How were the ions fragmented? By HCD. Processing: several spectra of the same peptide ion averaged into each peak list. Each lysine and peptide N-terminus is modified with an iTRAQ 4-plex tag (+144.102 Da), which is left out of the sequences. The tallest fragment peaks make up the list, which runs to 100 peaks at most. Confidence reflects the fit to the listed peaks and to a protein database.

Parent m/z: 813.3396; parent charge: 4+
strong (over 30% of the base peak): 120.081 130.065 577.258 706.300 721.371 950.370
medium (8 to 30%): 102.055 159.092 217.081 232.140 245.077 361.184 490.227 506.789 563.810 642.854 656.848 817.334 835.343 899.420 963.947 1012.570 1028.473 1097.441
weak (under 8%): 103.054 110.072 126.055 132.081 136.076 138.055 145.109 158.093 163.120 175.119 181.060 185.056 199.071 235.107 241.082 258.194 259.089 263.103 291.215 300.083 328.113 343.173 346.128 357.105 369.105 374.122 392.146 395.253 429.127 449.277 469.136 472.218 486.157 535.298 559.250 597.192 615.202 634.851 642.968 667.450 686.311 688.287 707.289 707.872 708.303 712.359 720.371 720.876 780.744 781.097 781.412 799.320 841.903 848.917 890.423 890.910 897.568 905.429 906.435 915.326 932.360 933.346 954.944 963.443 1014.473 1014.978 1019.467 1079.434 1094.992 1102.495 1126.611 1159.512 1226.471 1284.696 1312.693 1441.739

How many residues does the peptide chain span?
Residue count: 24.

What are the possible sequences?
LHKTEDGGWEWS[+79.9663]DDEFDEESEEGR (confidence 99%)

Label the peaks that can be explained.
imm E 102.055 | imm H 110.072 | imm F 120.081 | whole tag 145.109 | y1-NH3 158.093 | imm W 159.092 | y1 175.119 | internal ES-H2O 199.071 | internal ES 217.081 | y2 232.140 | internal FD-CO 235.107 | internal EE-H2O 241.082 | internal ED 245.077 | b1 258.194 | internal EE 259.089 | internal FD 263.103 | internal TED-H2O 328.113 | y3-H2O 343.173 | internal TED 346.128 | y3 361.184 | internal DEE 374.122 | internal DEF 392.146 | b2 395.253 | b5 2+ 449.277 | y4-H2O 472.218 | y4 490.227 | b6 2+ 506.789 | b7 2+ 535.298 | y5-H2O 559.250 | b8 2+ 563.810 | y5 577.258 | b9 2+ 656.848 | b3 667.450 | y6-H2O 688.287 | y6 706.300 | b10-H2O 2+ 712.359 | b10 2+ 721.371 | y7-H2O 817.334 | y7 835.343 | b12-H3PO4 2+ 848.917 | b13-H3PO4 2+ 906.435 | y8-H2O 932.360 | y8-NH3 933.346 | y8 950.370 | b14-H3PO4 2+ 963.947 | b6 1012.570 | b15-H3PO4 2+ 1028.473 | y9-H2O 1079.434 | y9 1097.441 | b8 1126.611 | b17-H3PO4 2+ 1159.512 | a9 1284.696 | b9 1312.693 | b10 1441.739

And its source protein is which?
Serine/threonine-protein kinase OSR1 (Oxsr1, Q6P9R2), residues 328 to 351.

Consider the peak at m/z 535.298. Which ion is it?
It is b7 2+ at m/z 535.298: the first 7 residues (LHKTEDG), charge 2+.

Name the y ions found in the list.
y1, y2, y3, y4, y5, y6, y7, y8 and y9.

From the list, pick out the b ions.
b1, b2, b3, b5, b6, b7, b8, b9 and b10.